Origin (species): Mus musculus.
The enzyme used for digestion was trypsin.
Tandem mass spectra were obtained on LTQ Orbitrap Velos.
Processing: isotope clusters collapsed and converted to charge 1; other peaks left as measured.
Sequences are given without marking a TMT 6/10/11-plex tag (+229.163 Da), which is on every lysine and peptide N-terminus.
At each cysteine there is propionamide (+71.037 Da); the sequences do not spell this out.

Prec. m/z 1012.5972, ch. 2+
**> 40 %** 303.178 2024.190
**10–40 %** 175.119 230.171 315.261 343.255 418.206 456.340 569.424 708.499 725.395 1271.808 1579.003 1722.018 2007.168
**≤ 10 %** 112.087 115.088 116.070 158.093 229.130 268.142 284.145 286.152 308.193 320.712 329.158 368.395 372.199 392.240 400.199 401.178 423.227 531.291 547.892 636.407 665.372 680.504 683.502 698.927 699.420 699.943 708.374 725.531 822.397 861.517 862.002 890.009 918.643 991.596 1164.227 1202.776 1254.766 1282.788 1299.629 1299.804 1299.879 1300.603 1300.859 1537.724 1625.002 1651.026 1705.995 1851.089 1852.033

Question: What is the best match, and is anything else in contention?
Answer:
  ILIRPLYSNPPLN[Deamidated]GAR: 0.99

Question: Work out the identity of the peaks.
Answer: 112.087 -> immonium R-NH3; 158.093 -> y_1-NH3; 175.119 -> y_1; 229.130 -> y_2-NH3; 230.171 -> intact tag; 286.152 -> y_3-NH3; 303.178 -> y_3; 315.261 -> a_1; 343.255 -> b_1; 401.178 -> y_4-NH3; 418.206 -> y_4; 423.227 -> int PPLN[Deamidated]; 456.340 -> b_2; 531.291 -> y_5; 569.424 -> b_3; 698.927 -> b_10^2; 708.374 -> y_7-NH3; 708.499 -> b_4-NH3; 725.395 -> y_7; 725.531 -> b_4; 861.517 -> b_13^2; 918.643 -> b_6-NH3; 1271.808 -> a_9; 1299.804 -> b_9; 1722.018 -> b_13; 2024.190 -> precursor

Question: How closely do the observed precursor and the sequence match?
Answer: That is an error of +0.8 ppm, since the calculated m/z is 1012.5963.

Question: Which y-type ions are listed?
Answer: y1, y3, y4, y5 and y7.